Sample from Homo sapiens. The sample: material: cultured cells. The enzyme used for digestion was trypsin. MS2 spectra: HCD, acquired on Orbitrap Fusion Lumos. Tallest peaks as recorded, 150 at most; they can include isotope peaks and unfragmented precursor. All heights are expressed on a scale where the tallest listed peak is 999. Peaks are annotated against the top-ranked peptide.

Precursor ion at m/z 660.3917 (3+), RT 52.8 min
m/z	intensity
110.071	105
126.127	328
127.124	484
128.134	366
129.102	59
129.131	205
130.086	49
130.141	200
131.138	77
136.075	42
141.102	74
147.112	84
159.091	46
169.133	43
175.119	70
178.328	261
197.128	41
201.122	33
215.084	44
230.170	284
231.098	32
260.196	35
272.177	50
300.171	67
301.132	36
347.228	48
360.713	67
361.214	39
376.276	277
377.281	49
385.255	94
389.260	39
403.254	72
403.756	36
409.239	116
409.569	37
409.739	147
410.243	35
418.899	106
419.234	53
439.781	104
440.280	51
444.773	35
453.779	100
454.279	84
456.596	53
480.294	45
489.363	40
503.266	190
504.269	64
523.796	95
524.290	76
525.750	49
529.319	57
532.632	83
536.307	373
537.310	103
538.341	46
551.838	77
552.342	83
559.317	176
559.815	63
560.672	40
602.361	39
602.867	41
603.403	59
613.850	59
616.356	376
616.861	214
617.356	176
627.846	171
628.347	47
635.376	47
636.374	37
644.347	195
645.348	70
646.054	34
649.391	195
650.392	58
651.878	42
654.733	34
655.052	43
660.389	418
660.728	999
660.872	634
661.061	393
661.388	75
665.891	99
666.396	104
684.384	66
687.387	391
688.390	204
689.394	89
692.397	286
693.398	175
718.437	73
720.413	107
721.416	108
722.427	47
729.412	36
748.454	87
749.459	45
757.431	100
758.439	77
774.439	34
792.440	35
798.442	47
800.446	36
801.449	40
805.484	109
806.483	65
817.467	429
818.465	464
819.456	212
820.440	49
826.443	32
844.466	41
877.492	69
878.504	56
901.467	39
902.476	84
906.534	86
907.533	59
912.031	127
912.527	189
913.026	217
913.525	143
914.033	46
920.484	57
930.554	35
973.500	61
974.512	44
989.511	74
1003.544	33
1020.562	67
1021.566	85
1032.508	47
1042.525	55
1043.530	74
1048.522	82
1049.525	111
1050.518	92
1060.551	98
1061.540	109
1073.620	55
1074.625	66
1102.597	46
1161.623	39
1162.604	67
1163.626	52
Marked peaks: 376.276 (y(1) +K[TMT6plex]) | 536.307 (y(2) +C[Carbamidomethyl]) | 649.391 (y(3) +L) | 748.454 (y(4) +V) | 877.492 (y(5) +E) | 1073.620 (y(7) +PV) | 805.484 (b(3) +[TMT6plex]-K[TMT6plex]MS) | 403.254 (b(3) 2+) | 906.534 (b(4) +T) | 453.779 (b(4) 2+) | 551.838 (b(6) 2+ +PV) | 616.356 (b(7) 2+ +E) | 665.891 (b(8) 2+ +V) | 444.773 (b(4)-H2O 2+) | 660.389 (p 3+) | 230.170 (intact tag) | 126.127 (tag reporter) | 127.124 (tag reporter) | 128.134 (tag reporter) | 129.131 (tag reporter) | 130.141 (tag reporter) | 131.138 (tag reporter) | 377.281 (y(1) M+1) | 403.756 (b(3) 2+ M+1) | 454.279 (b(4) 2+ M+1) | 537.310 (y(2) M+1) | 552.342 (b(6) 2+ M+1) | 616.861 (b(7) 2+ M+1) | 650.392 (y(3) M+1) | 666.396 (b(8) 2+ M+1) | 749.459 (y(4) M+1) | 806.483 (b(3) M+1) | 907.533 (b(4) M+1) | 1074.625 (y(7) M+1)
Possible peptides:
* [TMT6plex]-K[TMT6plex]MSTPVEVLC[Carbamidomethyl]K[TMT6plex] [99%]
Mods: a TMT 6/10/11-plex tag on the N-terminus, a TMT 6/10/11-plex tag on K1, carbamidomethylation on C10 and a TMT 6/10/11-plex tag on K11
Chemical formula: C79[13C]12H158N17[15N]3O23S2
Calculated monoisotopic mass: 1978.1564 Da
Share of listed intensity explained: 31%
Bond coverage: 7 of 10
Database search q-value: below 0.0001